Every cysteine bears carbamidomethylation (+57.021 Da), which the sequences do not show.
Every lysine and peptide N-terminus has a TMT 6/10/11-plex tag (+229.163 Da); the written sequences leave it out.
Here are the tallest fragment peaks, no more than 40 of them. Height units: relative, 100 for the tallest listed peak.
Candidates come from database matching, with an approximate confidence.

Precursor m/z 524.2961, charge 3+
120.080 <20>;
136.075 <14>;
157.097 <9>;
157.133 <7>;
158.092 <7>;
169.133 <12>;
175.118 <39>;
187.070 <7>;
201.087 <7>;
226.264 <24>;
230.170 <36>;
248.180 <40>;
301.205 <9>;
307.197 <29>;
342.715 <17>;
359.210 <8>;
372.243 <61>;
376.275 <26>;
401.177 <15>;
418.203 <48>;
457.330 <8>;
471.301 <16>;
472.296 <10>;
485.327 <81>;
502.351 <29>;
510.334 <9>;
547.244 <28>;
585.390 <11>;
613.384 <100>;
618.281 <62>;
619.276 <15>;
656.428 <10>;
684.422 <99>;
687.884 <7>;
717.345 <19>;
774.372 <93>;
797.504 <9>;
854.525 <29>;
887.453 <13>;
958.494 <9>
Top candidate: AALQALGVAEGGER
Assignment confidence: 99%
Not ruled out: none found
Mods: only the fixed ones
Monoisotopic mass: 1569.8678 Da
Mass error: -0.8 ppm
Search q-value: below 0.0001
Fragment matches:
120.080 <20> (?);
136.075 <14> (?);
157.097 <9> (int. GV);
157.133 <7> (?);
158.092 <7> (y1-NH3);
169.133 <12> (?);
175.118 <39> (y1);
187.070 <7> (int. EG);
201.087 <7> (int. AE);
226.264 <24> (?);
230.170 <36> (cleaved tag);
248.180 <40> (?);
301.205 <9> (b1);
307.197 <29> (?);
342.715 <17> (?);
359.210 <8> (?);
372.243 <61> (b2);
376.275 <26> (?);
401.177 <15> (y4-NH3);
418.203 <48> (y4);
457.330 <8> (a3);
471.301 <16> (?);
472.296 <10> (?);
485.327 <81> (b3);
502.351 <29> (?);
510.334 <9> (?);
547.244 <28> (y5);
585.390 <11> (a4);
613.384 <100> (b4);
618.281 <62> (y6);
619.276 <15> (?);
656.428 <10> (a5);
684.422 <99> (b5);
687.884 <7> (?);
717.345 <19> (y7);
774.372 <93> (y8);
797.504 <9> (b6);
854.525 <29> (b7);
887.453 <13> (y9);
958.494 <9> (y10)

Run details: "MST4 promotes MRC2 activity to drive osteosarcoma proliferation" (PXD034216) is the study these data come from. The sample originates from Homo sapiens. Experimental condition: strain: SaOS-2; material: osteosarcoma cells; tmt mix: MST4 overexpression and empty vector control, three replicates each. The protein sample was treated with trypsin for digestion. Note that the data were acquired on Orbitrap Fusion with HCD fragmentation.